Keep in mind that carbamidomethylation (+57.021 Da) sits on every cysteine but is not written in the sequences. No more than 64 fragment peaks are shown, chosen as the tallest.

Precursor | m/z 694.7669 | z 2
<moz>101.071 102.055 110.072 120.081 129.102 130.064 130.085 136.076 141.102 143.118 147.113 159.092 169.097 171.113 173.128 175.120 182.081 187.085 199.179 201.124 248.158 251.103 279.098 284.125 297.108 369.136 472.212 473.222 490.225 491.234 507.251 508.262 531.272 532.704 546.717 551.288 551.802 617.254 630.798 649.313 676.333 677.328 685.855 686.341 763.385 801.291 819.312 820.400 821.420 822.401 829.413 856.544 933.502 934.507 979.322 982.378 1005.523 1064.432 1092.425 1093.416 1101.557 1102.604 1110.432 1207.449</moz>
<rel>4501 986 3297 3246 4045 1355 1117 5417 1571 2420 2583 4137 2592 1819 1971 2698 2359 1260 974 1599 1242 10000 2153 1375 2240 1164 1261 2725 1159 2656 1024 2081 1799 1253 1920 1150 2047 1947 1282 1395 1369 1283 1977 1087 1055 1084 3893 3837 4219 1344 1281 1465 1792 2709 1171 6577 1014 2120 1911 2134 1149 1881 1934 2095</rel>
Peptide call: DYQYSDQGIDY with a sodium ion in place of a proton (+21.982 Da); the site is not settled [90%]
Source protein: Calponin-3 (CNN3, Q15417); Position in protein: 319-329; Organism: Homo sapiens
Fragment assignments:
- 182.081: y1
- 297.108: y2
- 819.312: y7
- 982.378: y8
- 1110.432: y9
- 279.098: b2
- 1092.425: b9
- 1207.449: b10
- 1093.416: y9-NH3
- 251.103: a2
- 1064.432: a9
- 101.071: imm(Q)
- 136.076: imm(Y)

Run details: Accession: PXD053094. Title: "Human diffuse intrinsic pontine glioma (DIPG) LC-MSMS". The sample under study is from Homo sapiens. Conditions of this sample: material: anti-Flag immunoprecipitate from whole-cell lysate; extract: Flag affinity pull-down, SDS-PAGE gel bands. Digestion protease: trypsin. The peptide ions were fragmented by HCD; the mass spectrometer was Q Exactive HF.